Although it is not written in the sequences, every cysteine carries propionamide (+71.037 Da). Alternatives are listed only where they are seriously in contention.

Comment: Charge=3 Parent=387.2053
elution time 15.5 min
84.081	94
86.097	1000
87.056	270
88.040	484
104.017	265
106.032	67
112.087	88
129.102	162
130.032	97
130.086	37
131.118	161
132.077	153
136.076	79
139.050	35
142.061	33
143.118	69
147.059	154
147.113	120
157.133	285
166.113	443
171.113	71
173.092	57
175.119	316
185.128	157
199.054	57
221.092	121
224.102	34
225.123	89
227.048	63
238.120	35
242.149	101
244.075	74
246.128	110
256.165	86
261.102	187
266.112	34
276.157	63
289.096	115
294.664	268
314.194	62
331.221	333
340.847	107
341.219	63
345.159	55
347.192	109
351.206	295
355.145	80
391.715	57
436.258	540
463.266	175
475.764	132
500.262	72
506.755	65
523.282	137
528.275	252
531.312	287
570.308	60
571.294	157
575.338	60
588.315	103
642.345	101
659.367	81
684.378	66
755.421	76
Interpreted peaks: 175.119 -> y1; 331.221 -> y2; 166.113 -> y2²⁺; 588.315 -> y5; 294.664 -> y5²⁺; 351.206 -> y6²⁺; 436.258 -> y8²⁺; 523.282 -> y9²⁺; 289.096 -> b2; 314.194 -> y2-NH3; 500.262 -> y4-NH3; 570.308 -> y5-H2O; 571.294 -> y5-NH3; 684.378 -> y6-NH3; 755.421 -> y7-NH3; 87.056 -> a1; 261.102 -> a2; 143.118 -> int(VA-CO); 157.133 -> int(AI-CO); 171.113 -> int(VA); 185.128 -> int(AI); 256.165 -> int(AIA); 345.159 -> int(CVA); 86.097 -> L/I immonium; 88.040 -> D immonium; 112.087 -> R-NH3 immonium
Peptide: NCVAIAADRR
Reliability: 99%
Next best: -
Calculated monoisotopic mass: 1158.5928 Da | Precursor error: +1.1 ppm | Cleavages seen: 6 of 9 | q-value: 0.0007 | Measured neutral mass: 1158.594 Da

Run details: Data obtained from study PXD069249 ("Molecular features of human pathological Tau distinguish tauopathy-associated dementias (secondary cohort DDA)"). Species of origin: Homo sapiens. Proteins were proteolysed with trypsin. Acquired on Q Exactive HF with HCD.